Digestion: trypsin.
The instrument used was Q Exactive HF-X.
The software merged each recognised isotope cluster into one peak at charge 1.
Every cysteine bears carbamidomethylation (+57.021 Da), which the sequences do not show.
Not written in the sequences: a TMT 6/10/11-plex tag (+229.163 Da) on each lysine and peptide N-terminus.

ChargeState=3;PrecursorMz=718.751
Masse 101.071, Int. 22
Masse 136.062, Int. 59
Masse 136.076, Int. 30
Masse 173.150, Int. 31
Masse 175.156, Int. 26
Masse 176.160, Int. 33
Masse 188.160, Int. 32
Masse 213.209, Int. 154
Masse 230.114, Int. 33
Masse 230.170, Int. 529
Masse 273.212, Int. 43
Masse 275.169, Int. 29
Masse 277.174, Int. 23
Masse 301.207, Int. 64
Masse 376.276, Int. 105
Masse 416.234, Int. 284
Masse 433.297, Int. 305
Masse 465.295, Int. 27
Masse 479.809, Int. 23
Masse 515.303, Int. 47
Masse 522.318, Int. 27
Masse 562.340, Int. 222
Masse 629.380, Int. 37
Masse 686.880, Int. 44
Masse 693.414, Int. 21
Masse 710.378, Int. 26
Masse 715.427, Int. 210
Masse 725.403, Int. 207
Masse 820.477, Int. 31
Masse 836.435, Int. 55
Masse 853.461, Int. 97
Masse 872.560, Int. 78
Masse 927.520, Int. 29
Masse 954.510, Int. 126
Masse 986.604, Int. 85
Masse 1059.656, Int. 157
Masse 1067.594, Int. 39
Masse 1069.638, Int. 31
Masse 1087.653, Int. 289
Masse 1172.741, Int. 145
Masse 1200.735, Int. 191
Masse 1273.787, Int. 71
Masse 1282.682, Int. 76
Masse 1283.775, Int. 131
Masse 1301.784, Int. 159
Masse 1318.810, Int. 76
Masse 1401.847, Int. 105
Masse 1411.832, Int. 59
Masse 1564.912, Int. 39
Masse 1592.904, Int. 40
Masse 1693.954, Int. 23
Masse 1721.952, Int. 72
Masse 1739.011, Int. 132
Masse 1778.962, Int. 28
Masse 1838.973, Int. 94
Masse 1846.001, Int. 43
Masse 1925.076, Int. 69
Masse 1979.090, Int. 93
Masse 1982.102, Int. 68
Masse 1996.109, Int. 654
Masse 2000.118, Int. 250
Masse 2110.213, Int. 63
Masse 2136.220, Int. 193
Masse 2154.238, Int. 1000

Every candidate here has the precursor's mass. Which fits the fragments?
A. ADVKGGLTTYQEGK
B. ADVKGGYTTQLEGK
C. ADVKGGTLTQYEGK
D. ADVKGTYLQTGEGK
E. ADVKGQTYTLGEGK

Candidate C.

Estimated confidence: 99%
Annotation: 101.071 Imm-Q; 136.076 Imm-Y; 230.114 internal TQ; 230.170 intact tag; 273.212 a1; 301.207 b1; 376.276 y1; 416.234 b2; 433.297 y2; 465.295 b5++; 515.303 b3; 562.340 y3; 629.380 internal DVKG; 715.427 b10++; 725.403 y4; 820.477 y11++; 836.435 y5-NH3; 853.461 y5; 872.560 b4; 927.520 y13++; 954.510 y6; 986.604 b6; 1059.656 a7; 1067.594 y7; 1069.638 b7-H2O; 1087.653 b7; 1172.741 a8; 1200.735 b8; 1273.787 a9; 1282.682 y10; 1283.775 b9-H2O; 1301.784 b9; 1411.832 b10-H2O; 1564.912 a11; 1592.904 b11; 1693.954 a12; 1721.952 b12; 1739.011 y12; 1778.962 b13; 2154.238 precursor